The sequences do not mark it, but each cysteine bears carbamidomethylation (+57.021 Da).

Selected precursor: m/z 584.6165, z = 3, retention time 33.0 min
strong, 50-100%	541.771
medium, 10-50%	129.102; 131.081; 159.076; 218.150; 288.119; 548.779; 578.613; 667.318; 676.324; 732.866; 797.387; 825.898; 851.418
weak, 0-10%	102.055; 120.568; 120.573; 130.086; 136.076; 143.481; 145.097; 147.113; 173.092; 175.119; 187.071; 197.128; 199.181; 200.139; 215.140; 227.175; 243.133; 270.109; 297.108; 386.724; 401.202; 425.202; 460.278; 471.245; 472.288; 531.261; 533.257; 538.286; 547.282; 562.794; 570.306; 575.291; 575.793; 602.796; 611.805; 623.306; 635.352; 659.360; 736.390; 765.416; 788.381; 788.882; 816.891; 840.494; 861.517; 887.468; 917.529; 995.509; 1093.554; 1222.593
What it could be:
  TGELEENKDIM(+31.99)LEAK | fairly high
Mods: dioxidation on M11
Elemental formula: C72H122N18O30S
Calculated monoisotopic mass: 1750.8295 Da
Intensity explained: 60%
Backbone bonds with an ion: 12 of 14
Species: Caenorhabditis elegans
Measured neutral mass: 1750.828 Da
Explained peaks:
  147.11 y1
  218.15 y2
  460.28 y4
  623.31 y5
  736.39 y6
  851.42 y7
  1093.55 y9
  547.28 y9 2+
  1222.59 y10
  611.81 y10 2+
  676.32 y11 2+
  732.87 y12 2+
  797.39 y13 2+
  825.90 y14 2+
  159.08 b2
  288.12 b3
  401.20 b4
  129.10 y1-H2O
  130.09 y1-NH3
  200.14 y2-H2O
  602.80 y10-H2O 2+
  667.32 y11-H2O 2+
  788.38 y13-H2O 2+
  816.89 y14-H2O 2+
  270.11 b3-H2O
  131.08 a2
  578.61 p-H2O 3+
  187.07 int GE
  215.14 int EL-CO
  243.13 int EL
  102.06 imm. E
  788.88 y13-H2O 2+ 13C

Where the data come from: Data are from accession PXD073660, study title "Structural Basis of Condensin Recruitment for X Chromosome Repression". Material from Caenorhabditis elegans was analysed. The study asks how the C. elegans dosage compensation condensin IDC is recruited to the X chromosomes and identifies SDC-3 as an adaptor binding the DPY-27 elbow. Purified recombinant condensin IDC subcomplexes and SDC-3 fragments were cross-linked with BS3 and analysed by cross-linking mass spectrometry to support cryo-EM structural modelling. Experimental condition: treatment: BS3 cross-linking; dose: 0.5 mM BS3; extract: in-gel trypsin digest of cross-linked bands. The digesting enzyme was trypsin. Mass spectrometer used: Orbitrap Ascend.